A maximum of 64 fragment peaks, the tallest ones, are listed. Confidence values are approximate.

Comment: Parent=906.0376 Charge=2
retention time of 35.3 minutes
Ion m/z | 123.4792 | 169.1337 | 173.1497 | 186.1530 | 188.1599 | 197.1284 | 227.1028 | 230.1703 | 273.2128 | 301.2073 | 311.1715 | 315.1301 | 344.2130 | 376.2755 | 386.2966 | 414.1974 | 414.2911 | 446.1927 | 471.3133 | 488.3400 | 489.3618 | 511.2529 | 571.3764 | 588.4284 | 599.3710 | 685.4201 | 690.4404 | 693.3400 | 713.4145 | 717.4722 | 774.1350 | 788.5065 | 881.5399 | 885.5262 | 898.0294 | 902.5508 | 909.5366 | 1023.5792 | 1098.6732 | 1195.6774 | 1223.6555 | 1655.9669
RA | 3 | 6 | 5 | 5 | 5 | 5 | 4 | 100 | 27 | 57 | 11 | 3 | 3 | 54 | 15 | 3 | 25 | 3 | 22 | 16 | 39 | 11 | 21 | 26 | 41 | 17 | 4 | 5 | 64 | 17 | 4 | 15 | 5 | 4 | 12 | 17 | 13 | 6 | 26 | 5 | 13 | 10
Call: [+229.1629]-ALGQNPVNAEVLK[+229.1629]
Assignment confidence: firm, 99%
Competing matches: n/a
Modifications: a TMT 6/10/11-plex tag on the N-terminus and a TMT 6/10/11-plex tag on K13
Theoretical neutral mass: 1810.0718 Da
Precursor mass error: -6.2 ppm
Share of listed intensity explained: 89%
Cleavages seen: 11 of 12
Observed mass: 1810.061 Da
Order not fixed by the main ion series: P6-V7
Peaks accounted for: 169.13 = int PV-CO; 197.13 = int PV; 230.17 = intact tag; 273.21 = a(1); 301.21 = b(1); 311.17 = int NPV; 315.13 = int NAE; 376.28 = y(1); 386.30 = a(2); 414.20 = int VNAE; 414.29 = b(2); 471.31 = b(3); 489.36 = y(2); 511.25 = int PVNAE; 571.38 = a(4); 588.43 = y(3); 599.37 = b(4); 685.42 = a(5); 713.41 = b(5); 717.47 = y(4); 788.51 = y(5); 881.54 = a(7); 885.53 = y(6)-NH3; 902.55 = y(6); 909.54 = b(7); 1023.58 = b(8); 1098.67 = y(8); 1223.66 = b(10)

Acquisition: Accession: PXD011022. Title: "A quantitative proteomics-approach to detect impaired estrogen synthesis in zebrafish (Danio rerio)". Source species: Danio rerio. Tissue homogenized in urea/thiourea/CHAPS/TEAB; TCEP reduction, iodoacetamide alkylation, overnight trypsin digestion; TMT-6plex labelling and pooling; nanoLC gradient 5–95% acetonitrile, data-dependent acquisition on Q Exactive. Proteins were subjected to digestion with trypsin. These spectra were measured on Q Exactive.